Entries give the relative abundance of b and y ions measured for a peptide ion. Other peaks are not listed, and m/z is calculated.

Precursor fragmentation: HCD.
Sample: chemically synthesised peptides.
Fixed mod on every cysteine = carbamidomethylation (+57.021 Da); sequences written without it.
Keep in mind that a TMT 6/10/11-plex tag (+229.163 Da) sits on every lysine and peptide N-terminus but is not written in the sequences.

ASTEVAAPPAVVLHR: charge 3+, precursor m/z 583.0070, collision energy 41
175.119 31 y1
301.207 9 b1
312.178 5 y2
347.722 1 y6++
388.239 5 b2
396.248 19 y7++
425.262 8 y3
444.774 15 y8++
489.287 9 b3
524.330 16 y4
618.330 100 b4
623.399 16 y5
694.436 21 y6
717.398 58 b5
788.435 49 b6
791.489 55 y7
859.472 16 b7
888.541 29 y8
959.578 4 y9
1030.616 3 y10

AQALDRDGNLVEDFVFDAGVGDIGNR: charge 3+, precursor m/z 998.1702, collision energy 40
175.119 27 y1
289.162 3 y2
301.207 18 b1
346.183 10 y3
429.266 19 b2
442.761 3 b6++
459.267 100 y4
500.303 22 b3
528.785 2 b8++
574.294 3 y5
585.807 20 b9++
613.387 15 b4
631.316 8 y6
642.349 15 b10++
691.883 12 b11++
728.414 25 b5
730.384 4 y7
756.404 13 b12++
787.406 11 y8
813.918 87 b13++
858.443 59 y9
887.452 16 b14++
936.986 6 b15++
973.470 10 y10
999.542 3 b7
1010.521 1 b16++
1056.564 1 b8
1068.034 6 b17++
1103.552 2 b18++
1120.538 13 y11
1132.063 1 b19++
1133.048 3 y21++
1170.606 3 b9
1219.607 4 y12
1267.622 2 b22++
1366.675 9 y13
1382.759 1 b11
1481.702 2 y14
1610.745 3 y15
1626.828 3 b13

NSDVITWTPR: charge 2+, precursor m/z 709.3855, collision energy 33
175.119 23 y1
272.172 44 y2
344.213 38 b1
373.219 13 y3
431.245 14 b2
546.272 100 b3
559.299 10 y4
645.341 43 b4
660.346 15 y5
758.425 37 b5
773.430 11 y6
859.472 30 b6
872.499 42 y7
987.526 6 y8
1045.552 6 b7
1074.558 10 y9
1146.599 9 b8
1243.652 5 b9

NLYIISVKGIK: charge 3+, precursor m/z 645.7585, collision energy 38
344.213 91 b1
376.276 77 y1
452.323 36 y4++
457.297 78 b2
489.360 16 y2
501.857 24 y5++
545.373 68 y6++
546.381 89 y3
601.915 62 y7++
620.361 100 b3
658.458 57 y8++
695.447 41 b8++
723.958 25 b9++
733.445 74 b4
739.989 59 y9++
780.500 22 b10++
796.531 34 y10++
846.529 39 b5
903.639 29 y4
933.561 27 b6
1002.708 8 y5
1032.629 4 b7
1089.740 24 y6
1202.824 16 y7
1315.908 6 y8

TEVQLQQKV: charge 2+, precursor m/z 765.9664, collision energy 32
331.218 28 b1
460.260 57 b2
475.344 32 y2
559.329 41 b3
603.403 33 y3
687.387 54 b4
707.427 100 b8++
731.461 37 y4
800.472 34 b5
844.545 37 y5
928.530 25 b6
972.604 34 y6
1056.589 16 b7
1071.672 25 y7
1200.715 17 y8

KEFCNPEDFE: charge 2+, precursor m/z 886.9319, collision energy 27
295.129 2 y2
569.310 16 b5++
587.428 2 b1
617.836 3 b6++
636.251 10 y5
682.358 20 b7++
716.471 3 b2
739.871 100 b8++
750.294 1 y6
813.405 23 b9++
863.539 2 b3
1023.570 2 b4
1137.613 10 b5

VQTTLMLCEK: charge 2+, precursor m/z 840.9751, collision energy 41
329.239 100 b1
376.276 60 y1
457.297 75 b2
505.318 27 y2
558.345 41 b3
659.393 73 b4
665.349 50 y3
772.477 65 b5
778.433 29 y4
903.517 46 b6
909.474 26 y5
1016.601 10 b7
1022.558 10 y6
1123.605 8 y7
1176.632 3 b8
1224.653 7 y8
1305.674 2 b9
1352.712 4 y9

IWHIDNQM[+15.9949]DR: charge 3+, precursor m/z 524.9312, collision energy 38
175.119 48 y1
290.146 8 y2
333.700 100 b3++
343.254 56 b1
390.242 7 b4++
437.181 4 y3
447.755 49 b5++
454.201 1 y7++
504.777 15 b6++
522.730 3 y8++
529.334 61 b2
565.240 4 y4
568.806 7 b7++
666.393 72 b3
679.283 17 y5
699.837 1 b9++
779.477 2 b4
794.310 28 y6
894.503 2 b5
907.394 8 y7
1008.546 1 b6

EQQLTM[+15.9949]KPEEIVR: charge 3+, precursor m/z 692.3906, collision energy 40
175.119 100 y1
274.187 9 y2
359.213 48 b1
387.271 28 y3
487.271 41 b2
516.314 25 y4
550.337 10 y7++
615.330 62 b3
645.357 4 y5
667.381 7 b7++
728.414 29 b4
742.409 55 y6
780.429 1 b9++
829.462 17 b5
844.950 6 b10++
901.492 1 b11++
951.026 1 b12++
1099.667 4 y7

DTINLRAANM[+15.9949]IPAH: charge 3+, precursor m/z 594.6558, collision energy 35
156.077 100 y1
227.114 10 y2
324.167 32 y3
345.197 5 b1
446.245 3 b2
471.782 3 b6++
542.819 4 b8++
559.329 3 b3
599.841 33 b9++
673.372 34 b4
729.900 13 b11++
778.427 3 b12++
786.456 1 b5
813.945 8 b13++

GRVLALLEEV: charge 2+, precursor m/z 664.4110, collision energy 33
118.086 6 y1
247.129 4 y2
363.745 6 b5++
376.171 2 y3
420.287 16 b6++
476.829 28 b7++
489.255 2 y4
541.350 77 b8++
605.871 100 b9++
726.482 5 b5
839.566 11 b6
952.651 11 b7
1081.693 14 b8
1210.736 2 b9